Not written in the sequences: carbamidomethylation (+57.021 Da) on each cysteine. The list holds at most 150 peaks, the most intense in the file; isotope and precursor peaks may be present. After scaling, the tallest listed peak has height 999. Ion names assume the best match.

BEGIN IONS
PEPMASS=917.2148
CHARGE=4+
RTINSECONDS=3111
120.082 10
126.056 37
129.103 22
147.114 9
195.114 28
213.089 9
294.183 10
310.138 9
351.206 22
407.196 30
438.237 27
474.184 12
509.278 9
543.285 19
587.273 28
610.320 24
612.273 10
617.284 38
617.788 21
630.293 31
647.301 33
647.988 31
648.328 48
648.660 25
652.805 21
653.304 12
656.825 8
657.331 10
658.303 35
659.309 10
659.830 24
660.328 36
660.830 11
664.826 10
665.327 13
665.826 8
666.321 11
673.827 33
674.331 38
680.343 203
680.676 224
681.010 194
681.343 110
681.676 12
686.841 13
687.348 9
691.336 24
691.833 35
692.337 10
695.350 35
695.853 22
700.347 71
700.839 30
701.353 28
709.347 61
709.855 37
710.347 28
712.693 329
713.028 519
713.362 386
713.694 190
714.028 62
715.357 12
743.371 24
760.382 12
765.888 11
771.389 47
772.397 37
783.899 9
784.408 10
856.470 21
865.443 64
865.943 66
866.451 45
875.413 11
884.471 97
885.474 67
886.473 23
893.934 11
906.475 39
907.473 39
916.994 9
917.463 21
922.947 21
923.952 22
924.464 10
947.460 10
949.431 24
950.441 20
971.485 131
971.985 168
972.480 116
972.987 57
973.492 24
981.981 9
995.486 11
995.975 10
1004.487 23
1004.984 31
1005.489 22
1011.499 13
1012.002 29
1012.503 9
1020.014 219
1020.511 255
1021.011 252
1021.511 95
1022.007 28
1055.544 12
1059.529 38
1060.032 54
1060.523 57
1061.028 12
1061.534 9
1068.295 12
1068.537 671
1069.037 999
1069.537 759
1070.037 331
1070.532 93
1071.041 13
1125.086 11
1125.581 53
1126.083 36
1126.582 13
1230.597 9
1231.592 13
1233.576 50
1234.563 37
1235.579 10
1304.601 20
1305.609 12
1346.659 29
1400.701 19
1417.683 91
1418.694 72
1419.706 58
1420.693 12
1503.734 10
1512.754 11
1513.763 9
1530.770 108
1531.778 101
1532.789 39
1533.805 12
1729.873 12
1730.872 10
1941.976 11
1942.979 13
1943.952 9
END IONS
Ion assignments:
- F immonium, 120.082
- y1-18, 129.103
- y1, 147.114
- int PP, 195.114
- int PD, 213.089
- y2, 294.183
- y3, 351.206
- int PPPD, 407.196
- y4, 438.237
- int DKDD, 474.184
- y5, 509.278
- y6, 610.320
- b12^2, 617.284
- b12^2+i, 617.788
- b7, 647.301
- y19^3, 647.988
- y19^3+i, 648.328
- y19^3+2i, 648.660
- b13-18^2, 664.826
- b13-17^2, 665.327
- b13-17^2+i, 665.826
- b13^2, 673.827
- b13^2+i, 674.331
- y20^3, 680.343
- y20^3+i, 680.676
- y20^3+2i, 681.010
- y20^3+3i, 681.343
- b14-18^2, 700.347
- b14-17^2, 700.839
- b14^2, 709.347
- b14^2+i, 709.855
- y21^3, 712.693
- y21^3+i, 713.028
- y21^3+2i, 713.362
- y21^3+3i, 713.694
- b8-17, 743.371
- b8, 760.382
- b15^2, 765.888
- y16^2, 783.899
- y16^2+i, 784.408
- y17^2, 865.443
- y17^2+i, 865.943
- y17^2+2i, 866.451
- b9, 875.413
- y9, 906.475
- y9+i, 907.473
- y18^2, 922.947
- y19^2, 971.485
- y19^2+i, 971.985
- y19^2+2i, 972.480
- y19^2+3i, 972.987
- y20-17^2, 1011.499
- y20-17^2+i, 1012.002
- y20-17^2+2i, 1012.503
- y20^2, 1020.014
- y20^2+i, 1020.511
- y20^2+2i, 1021.011
- y20^2+3i, 1021.511
- y21-18^2, 1059.529
- y21-18^2+i, 1060.032
- y21^2, 1068.537
- y21^2+i, 1069.037
- y21^2+2i, 1069.537
- y21^2+3i, 1070.037
- y22^2, 1125.086
- b12, 1233.576
- b13, 1346.659
- b14, 1417.683
- b14+i, 1418.694
- b14+2i, 1419.706
- b15-18, 1512.754
- b15-18+i, 1513.763
- b15, 1530.770
- b15+i, 1531.778
- b15+2i, 1532.789
- b15+3i, 1533.805
- y17, 1729.873
- y17+i, 1730.872
- y19, 1941.976
- y19+i, 1942.979
Leading candidate: SSSTGNLLDKDDLAIPPPDYGAASRAFPAQTASGFK - 90%
PTMs: none; Precursor error: +8.0 ppm; Share of listed intensity explained: 83%; Protein match: BAR/IMD domain-containing adapter protein 2 (BAIAP2, Q9UQB8); Position in protein: 452-487; Neutral mass: 3664.830 Da; Residues the ladder does not order: S1-L7, K10-D12, G21-F27, P28-Q30

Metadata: Source organism: Homo sapiens. Digestion: trypsin. MS2 fragmentation method: HCD.